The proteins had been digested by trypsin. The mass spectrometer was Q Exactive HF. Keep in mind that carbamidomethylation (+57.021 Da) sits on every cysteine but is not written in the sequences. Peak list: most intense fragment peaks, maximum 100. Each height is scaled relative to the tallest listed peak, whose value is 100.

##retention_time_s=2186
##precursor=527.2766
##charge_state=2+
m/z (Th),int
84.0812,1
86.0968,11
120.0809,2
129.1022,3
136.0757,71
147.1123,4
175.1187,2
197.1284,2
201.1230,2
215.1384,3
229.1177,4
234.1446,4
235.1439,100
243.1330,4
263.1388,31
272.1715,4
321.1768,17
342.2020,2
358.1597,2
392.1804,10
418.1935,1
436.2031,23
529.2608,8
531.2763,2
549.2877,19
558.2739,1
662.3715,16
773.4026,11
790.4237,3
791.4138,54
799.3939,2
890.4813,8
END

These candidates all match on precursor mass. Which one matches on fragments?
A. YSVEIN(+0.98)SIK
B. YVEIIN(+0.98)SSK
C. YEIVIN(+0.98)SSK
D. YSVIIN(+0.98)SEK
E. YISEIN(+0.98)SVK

It is B, YVEIIN(+0.98)SSK. b and y ions that find a matching peak: 2 for A, 10 for B, 6 for C, 2 for D and 2 for E.

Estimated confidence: very strong
Peak identities: imm K-NH3 = 84.0812, imm L/I = 86.0968, y1-H2O = 129.1022, imm Y = 136.0757, y1 = 147.1123, internal VE-CO = 201.1230, internal EI-CO = 215.1384, internal VE = 229.1177, y2 = 234.1446, a2 = 235.1439, internal EI = 243.1330, b2 = 263.1388, y3 = 321.1768, internal VEI = 342.2020, b3 = 392.1804, y4-H2O = 418.1935, y4 = 436.2031, y5-H2O = 531.2763, y5 = 549.2877, y6 = 662.3715, y7-H2O = 773.4026, y7 = 791.4138, y8 = 890.4813